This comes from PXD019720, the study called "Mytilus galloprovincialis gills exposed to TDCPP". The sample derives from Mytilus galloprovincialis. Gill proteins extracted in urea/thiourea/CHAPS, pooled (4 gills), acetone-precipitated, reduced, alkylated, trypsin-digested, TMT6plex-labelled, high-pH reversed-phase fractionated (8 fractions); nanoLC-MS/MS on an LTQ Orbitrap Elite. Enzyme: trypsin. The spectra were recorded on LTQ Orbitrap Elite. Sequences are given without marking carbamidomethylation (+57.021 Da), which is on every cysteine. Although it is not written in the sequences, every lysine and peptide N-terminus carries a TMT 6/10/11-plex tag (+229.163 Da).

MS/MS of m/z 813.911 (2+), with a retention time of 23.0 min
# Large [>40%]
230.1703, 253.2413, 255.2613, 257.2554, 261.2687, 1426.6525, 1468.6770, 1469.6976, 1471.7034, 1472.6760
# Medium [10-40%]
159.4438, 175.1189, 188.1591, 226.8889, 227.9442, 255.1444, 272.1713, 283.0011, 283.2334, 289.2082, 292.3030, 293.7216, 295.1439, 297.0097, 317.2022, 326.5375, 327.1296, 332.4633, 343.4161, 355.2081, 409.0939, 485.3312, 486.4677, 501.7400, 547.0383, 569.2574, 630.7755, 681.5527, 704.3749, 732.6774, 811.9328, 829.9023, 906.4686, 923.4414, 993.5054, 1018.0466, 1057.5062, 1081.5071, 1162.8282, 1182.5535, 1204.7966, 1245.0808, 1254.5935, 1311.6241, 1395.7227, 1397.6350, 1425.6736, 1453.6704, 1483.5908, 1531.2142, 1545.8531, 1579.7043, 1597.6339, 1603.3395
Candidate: SQTGTTTSSSSTPR
P(correct): 0.99
Mods: only the fixed ones; Elemental formula: C61[13C]4H112N19[15N]O28; Cleavages seen: 9 of 13; From protein: Zinc finger RNA-binding protein (MGAL_10B066543, A0A8B6FFE1); Location: 264-277; Taxon: Mytilus galloprovincialis
Ion assignments: y1 (175.1189); cleaved tag (230.1703); y2-NH3 (255.1444); y2 (272.1713); a1 (289.2082); b1 (317.2022); y3-H2O (355.2081); b5 (704.3749); b7 (906.4686); y9 (923.4414); b8 (993.5054); y11 (1081.5071); y12 (1182.5535); b11 (1254.5935)